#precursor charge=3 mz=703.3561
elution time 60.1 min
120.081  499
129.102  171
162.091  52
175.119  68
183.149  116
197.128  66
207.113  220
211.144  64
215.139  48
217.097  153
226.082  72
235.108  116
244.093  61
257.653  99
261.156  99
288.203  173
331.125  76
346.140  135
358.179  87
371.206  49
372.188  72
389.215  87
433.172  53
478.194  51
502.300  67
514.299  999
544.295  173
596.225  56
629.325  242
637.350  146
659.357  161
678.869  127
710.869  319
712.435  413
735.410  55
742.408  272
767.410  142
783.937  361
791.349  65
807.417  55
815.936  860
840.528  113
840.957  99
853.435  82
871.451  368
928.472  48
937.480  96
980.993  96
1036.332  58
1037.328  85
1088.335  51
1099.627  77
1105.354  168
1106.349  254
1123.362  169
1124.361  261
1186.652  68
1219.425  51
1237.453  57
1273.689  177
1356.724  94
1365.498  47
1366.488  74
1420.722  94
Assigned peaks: {"120.081": "imm F", "129.102": "y(1)-H2O", "183.149": "internal PI-CO", "207.113": "a(2)", "211.144": "internal PI", "217.097": "b(2)-H2O", "226.082": "internal EN-H2O", "235.108": "b(2)", "244.093": "internal EN", "261.156": "y(2)", "331.125": "internal SEN", "346.140": "b(3)-H2O", "358.179": "internal PIM(+15.99)", "371.206": "y(3)-H2O", "372.188": "y(3)-NH3", "389.215": "y(3)", "478.194": "b(4)", "502.300": "y(4)", "637.350": "y(11)^2", "678.869": "y(12)-CH4SO^2", "710.869": "y(12)^2", "712.435": "y(6)", "735.410": "y(13)-CH4SO^2", "767.410": "y(13)^2", "783.937": "y(14)-CH4SO^2", "807.417": "y(14)-NH3^2", "815.936": "y(14)^2", "840.528": "y(7)", "928.472": "y(16)-H2O^2", "937.480": "y(16)^2", "980.993": "y(17)^2", "1099.627": "y(9)", "1186.652": "y(10)", "1273.689": "y(11)", "1356.724": "y(12)-CH4SO", "1420.722": "y(12)"}
Match: FSENPIM(+15.99)SSC(+57.02)VKPLIQNK 0.99
Molecular formula: C91H150N24O29S2
Calculated mass: 2107.0442 Da
Bond coverage: 13 of 17
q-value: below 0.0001

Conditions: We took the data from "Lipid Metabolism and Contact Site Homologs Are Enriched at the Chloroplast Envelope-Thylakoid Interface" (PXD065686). Source organism: Lathyrus oleraceus. Sample details: material: chloroplast membrane fraction; extract: sucrose gradient membrane fraction, in-gel tryptic digest. The proteins had been digested by trypsin. The spectra were recorded on Orbitrap Eclipse.